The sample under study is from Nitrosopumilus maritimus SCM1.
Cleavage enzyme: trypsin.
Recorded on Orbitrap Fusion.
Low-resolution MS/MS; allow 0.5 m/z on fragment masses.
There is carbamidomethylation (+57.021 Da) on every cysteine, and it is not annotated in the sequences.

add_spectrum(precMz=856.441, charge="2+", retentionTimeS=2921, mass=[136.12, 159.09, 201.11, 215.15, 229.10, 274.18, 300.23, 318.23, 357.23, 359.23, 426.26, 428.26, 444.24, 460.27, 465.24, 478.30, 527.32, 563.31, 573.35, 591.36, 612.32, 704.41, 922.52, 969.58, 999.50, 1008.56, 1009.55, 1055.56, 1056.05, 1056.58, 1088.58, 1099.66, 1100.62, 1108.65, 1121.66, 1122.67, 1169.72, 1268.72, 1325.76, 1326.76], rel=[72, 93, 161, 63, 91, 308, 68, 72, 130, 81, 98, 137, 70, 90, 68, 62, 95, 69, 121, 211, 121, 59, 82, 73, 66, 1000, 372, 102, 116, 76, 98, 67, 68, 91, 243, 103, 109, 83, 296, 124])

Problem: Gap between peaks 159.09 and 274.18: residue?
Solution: The gap is 115.09, which matches aspartate (D), residue mass 115.03.

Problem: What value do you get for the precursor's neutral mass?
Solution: The m/z less the proton mass (1.00728), all multiplied by 2, is 1710.867 Da.

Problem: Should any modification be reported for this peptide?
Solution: None.

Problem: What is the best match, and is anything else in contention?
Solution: SADIGFIPSVIFCASK, 0.99

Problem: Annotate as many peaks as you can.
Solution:
b2	159.09
b3	274.18
a4	359.23
b5-H2O	426.26
b5	444.24
y4	465.24
a6	563.31
b6-H2O	573.35
b6	591.36
y5	612.32
b7	704.41
b10-H2O	969.58
y9	1008.56
y9 isotope	1009.55
b11	1100.62
y10	1121.66
y10 isotope	1122.67
y11	1268.72
y12	1325.76
y12 isotope	1326.76

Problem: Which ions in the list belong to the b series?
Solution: b2, b3, b5, b6, b7 and b11.